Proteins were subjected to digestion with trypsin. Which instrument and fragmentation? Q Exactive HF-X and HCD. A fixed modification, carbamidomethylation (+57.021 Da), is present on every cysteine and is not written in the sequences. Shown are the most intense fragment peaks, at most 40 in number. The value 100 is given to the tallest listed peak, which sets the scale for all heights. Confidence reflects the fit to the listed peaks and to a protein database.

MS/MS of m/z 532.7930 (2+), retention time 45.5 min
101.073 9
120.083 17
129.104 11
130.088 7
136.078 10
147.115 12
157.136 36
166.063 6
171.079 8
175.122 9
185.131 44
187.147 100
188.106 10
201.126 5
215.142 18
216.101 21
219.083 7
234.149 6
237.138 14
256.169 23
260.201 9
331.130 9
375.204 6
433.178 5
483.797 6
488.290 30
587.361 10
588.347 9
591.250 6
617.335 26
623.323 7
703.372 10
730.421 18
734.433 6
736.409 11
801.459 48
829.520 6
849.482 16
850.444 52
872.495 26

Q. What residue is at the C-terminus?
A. K (lysine).

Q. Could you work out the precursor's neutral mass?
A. It comes to 1063.571 Da, via (m/z − 1.00728) × 2.

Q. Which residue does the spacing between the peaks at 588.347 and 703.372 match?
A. The separation is 115.025, consistent with aspartate (D) at residue mass 115.027.

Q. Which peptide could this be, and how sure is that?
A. TIFDEQALK 0.99

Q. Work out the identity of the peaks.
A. 147.12 = y1 | 260.20 = y2 | 588.35 = y5 | 703.37 = y6 | 850.44 = y7 | 215.14 = b2 | 129.10 = y1-H2O | 130.09 = y1-NH3 | 187.15 = a2 | 101.07 = immonium Q | 120.08 = immonium F

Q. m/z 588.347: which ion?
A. The ion observed at m/z 588.347 is y5. It represents the last 5 residues (EQALK), charge 1+.

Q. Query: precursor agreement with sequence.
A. m/z calculated: 532.7848. Resulting error: +15.5 ppm.